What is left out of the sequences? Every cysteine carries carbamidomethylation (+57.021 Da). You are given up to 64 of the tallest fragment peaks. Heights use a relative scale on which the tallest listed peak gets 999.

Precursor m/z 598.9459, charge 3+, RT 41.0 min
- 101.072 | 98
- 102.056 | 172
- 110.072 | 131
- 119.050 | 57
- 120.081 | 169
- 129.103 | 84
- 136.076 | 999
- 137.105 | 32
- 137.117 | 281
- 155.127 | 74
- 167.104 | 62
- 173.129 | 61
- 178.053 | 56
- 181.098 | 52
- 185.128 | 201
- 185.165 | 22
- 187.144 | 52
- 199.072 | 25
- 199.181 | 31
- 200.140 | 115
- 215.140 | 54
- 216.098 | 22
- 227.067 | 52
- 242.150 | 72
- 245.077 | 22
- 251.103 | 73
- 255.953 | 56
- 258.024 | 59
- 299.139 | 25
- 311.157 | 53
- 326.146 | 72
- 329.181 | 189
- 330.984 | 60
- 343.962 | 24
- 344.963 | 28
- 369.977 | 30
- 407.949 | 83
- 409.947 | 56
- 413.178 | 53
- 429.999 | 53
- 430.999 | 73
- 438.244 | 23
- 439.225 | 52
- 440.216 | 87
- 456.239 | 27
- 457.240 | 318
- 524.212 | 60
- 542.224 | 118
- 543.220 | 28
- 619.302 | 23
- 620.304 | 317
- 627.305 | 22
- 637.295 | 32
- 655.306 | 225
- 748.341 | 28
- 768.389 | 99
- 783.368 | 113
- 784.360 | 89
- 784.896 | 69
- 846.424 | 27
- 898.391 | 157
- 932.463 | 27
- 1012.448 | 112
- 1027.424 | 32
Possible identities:
#1 STHSELLEDYYQSGR[Label:13C(6)15N(4)] (very high)
PTMs: a heavy SILAC label on R15
Molecular formula: C70[13C]6H113N17[15N]4O29
Calculated monoisotopic mass: 1793.8096 Da
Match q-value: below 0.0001
From protein: ATP-binding cassette sub-family D member 3 (ABCD3, P28288)
Measured neutral mass: 1793.816 Da
Residues whose order the peaks leave open: S1-H3
Peaks accounted for:
- 101.072 | 98 <imm(Q)>
- 102.056 | 172 <imm(E)>
- 110.072 | 131 <imm(H)>
- 119.050 | 57 <?>
- 120.081 | 169 <?>
- 129.103 | 84 <?>
- 136.076 | 999 <imm(Y)>
- 137.105 | 32 <?>
- 137.117 | 281 <?>
- 155.127 | 74 <?>
- 167.104 | 62 <?>
- 173.129 | 61 <?>
- 178.053 | 56 <?>
- 181.098 | 52 <?>
- 185.128 | 201 <y1>
- 185.165 | 22 <?>
- 187.144 | 52 <?>
- 199.072 | 25 <?>
- 199.181 | 31 <?>
- 200.140 | 115 <?>
- 215.140 | 54 <?>
- 216.098 | 22 <internal QS>
- 227.067 | 52 <internal ED-18>
- 242.150 | 72 <y2>
- 245.077 | 22 <internal ED>
- 251.103 | 73 <?>
- 255.953 | 56 <?>
- 258.024 | 59 <?>
- 299.139 | 25 <?>
- 311.157 | 53 <?>
- 326.146 | 72 <b3>
- 329.181 | 189 <y3>
- 330.984 | 60 <?>
- 343.962 | 24 <?>
- 344.963 | 28 <?>
- 369.977 | 30 <?>
- 407.949 | 83 <?>
- 409.947 | 56 <?>
- 413.178 | 53 <b4>
- 429.999 | 53 <?>
- 430.999 | 73 <?>
- 438.244 | 23 <?>
- 439.225 | 52 <y4-18>
- 440.216 | 87 <y4-17>
- 456.239 | 27 <?>
- 457.240 | 318 <y4>
- 524.212 | 60 <b5-18>
- 542.224 | 118 <b5>
- 543.220 | 28 <?>
- 619.302 | 23 <?>
- 620.304 | 317 <y5>
- 627.305 | 22 <y10^2>
- 637.295 | 32 <b6-18>
- 655.306 | 225 <b6>
- 748.341 | 28 <?>
- 768.389 | 99 <b7>
- 783.368 | 113 <y6>
- 784.360 | 89 <?>
- 784.896 | 69 <?>
- 846.424 | 27 <?>
- 898.391 | 157 <y7>
- 932.463 | 27 <?>
- 1012.448 | 112 <?>
- 1027.424 | 32 <?>

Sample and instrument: Sample conditions: organism: Homo sapiens; hepatitis C virus; strain: Huh7.5; material: cell lysate streptavidin pull-down; extract: biotinylated proteins, streptavidin enrichment, in-gel trypsin digest. The digesting enzyme was trypsin. Acquired on Q Exactive with HCD.